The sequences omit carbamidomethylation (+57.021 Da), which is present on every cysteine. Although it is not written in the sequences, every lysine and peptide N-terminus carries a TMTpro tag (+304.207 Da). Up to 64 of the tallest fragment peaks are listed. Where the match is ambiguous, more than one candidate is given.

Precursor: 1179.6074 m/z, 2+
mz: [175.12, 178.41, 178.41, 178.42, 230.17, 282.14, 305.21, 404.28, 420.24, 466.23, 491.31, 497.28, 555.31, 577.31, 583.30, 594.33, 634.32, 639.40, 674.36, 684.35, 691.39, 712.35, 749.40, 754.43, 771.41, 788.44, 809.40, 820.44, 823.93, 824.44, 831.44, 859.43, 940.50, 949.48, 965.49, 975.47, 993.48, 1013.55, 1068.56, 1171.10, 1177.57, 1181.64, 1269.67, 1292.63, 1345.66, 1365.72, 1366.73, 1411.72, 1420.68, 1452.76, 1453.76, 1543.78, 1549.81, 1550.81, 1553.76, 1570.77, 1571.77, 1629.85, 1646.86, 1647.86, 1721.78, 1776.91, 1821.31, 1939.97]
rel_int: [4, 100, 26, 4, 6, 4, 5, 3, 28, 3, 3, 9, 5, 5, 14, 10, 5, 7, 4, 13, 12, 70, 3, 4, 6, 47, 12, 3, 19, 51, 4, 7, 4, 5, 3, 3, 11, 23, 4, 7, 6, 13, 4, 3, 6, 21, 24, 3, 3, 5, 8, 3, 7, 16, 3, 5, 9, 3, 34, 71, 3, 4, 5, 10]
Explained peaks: 175.12: y1, 497.28: y4, 594.33: y5, 691.39: y6, 788.44: y7, 1013.55: y10, 1181.64: y12, 1365.72: y14, 1452.76: y15, 1549.81: y16, 1646.86: y17, 823.93: y17 2+, 420.24: b1, 583.30: b2, 712.35: b3, 809.40: b4, 993.48: b6, 1177.57: b8, 1345.66: b10, 1570.77: b13, 577.31: y5-NH3, 674.36: y6-NH3, 771.41: y7-NH3, 975.47: b6-H2O, 555.31: a2, 684.35: a3, 965.49: a6, 282.14: internal PPS, 466.23: internal PPSPS, 305.21: intact tag, 1366.73: y14 iso1, 1453.76: y15 iso1, 1571.77: b13 iso1
ID: DYEPPSPSPAPGAPPPPPQR (confident)
Mods: only the fixed ones
Theoretical neutral mass: 2357.1977 Da
Error: +1.1 ppm
Species: Homo sapiens
Precursor neutral mass: 2357.200 Da

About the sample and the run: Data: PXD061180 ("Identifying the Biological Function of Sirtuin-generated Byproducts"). Sampled organism(s): Homo sapiens. The sample: strain: HCT116; material: cell lysate; extract: soluble fraction after 48-58 °C heat gradient; multiplexed treatments: water control, O-acetyl-ADP-ribose, ADP-ribose, nicotinamide, NAD, AMP (1 mM each). Digestion protease: trypsin. Fragmentation by HCD; spectra measured on Orbitrap Fusion Lumos.